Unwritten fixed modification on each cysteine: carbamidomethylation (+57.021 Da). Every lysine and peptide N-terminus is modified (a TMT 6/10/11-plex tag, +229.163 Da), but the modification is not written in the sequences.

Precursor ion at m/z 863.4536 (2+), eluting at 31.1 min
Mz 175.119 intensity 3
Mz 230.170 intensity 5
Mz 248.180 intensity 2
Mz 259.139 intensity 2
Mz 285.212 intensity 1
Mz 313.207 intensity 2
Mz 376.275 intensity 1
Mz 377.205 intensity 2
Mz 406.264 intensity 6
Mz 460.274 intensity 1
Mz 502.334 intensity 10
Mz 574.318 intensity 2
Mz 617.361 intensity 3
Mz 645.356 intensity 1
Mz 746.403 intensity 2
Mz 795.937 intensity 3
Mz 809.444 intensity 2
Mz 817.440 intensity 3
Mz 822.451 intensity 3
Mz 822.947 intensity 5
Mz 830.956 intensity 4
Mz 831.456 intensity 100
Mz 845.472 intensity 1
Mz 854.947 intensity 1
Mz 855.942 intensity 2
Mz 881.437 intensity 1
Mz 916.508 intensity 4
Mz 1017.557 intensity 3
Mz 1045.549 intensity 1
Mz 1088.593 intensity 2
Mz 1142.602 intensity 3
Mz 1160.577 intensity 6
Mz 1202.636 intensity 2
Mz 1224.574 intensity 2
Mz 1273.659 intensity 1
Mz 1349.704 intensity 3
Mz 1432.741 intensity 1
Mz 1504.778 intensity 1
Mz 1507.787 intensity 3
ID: M[Oxidation]FNATAVEDLITR, 99%
Molecular formula: C72[13C]4H125N18[15N]O24S
Monoisotopic mass: 1724.8970 Da
Intensity explained: 81%
From protein: Thiamine thiazole synthase (CTHT_0017160, G0S2G6)
Residues: 178-190
Neutral mass: 1724.893 Da
Residues the ladder does not order: L10-T12
Peak annotations: 175.12 y1, 502.33 y4, 617.36 y5, 746.40 y6, 845.47 y7, 916.51 y8, 1017.56 y9, 1088.59 y10, 1202.64 y11, 1349.70 y12, 377.21 b1, 881.44 b6, 1224.57 b9, 259.14 y2-NH3, 460.27 b2-CH4SO, 574.32 b3-CH4SO, 645.36 b4-CH4SO, 817.44 b6-CH4SO, 1045.55 b8-CH4SO, 1160.58 b9-CH4SO, 1273.66 b10-CH4SO, 1432.74 b11-H2O, 831.46 parent-CH4SO^2+, 854.95 parent-NH3^2+, 230.17 intact tag

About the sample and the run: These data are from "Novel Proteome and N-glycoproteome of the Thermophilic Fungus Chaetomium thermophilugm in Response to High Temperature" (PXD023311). The sample material stems from Thermochaetoides thermophila. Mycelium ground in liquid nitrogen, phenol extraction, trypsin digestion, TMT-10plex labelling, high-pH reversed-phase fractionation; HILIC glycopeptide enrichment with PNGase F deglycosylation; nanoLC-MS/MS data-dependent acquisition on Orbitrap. The proteins were cleaved with trypsin. These are HCD spectra acquired on Q Exactive Plus.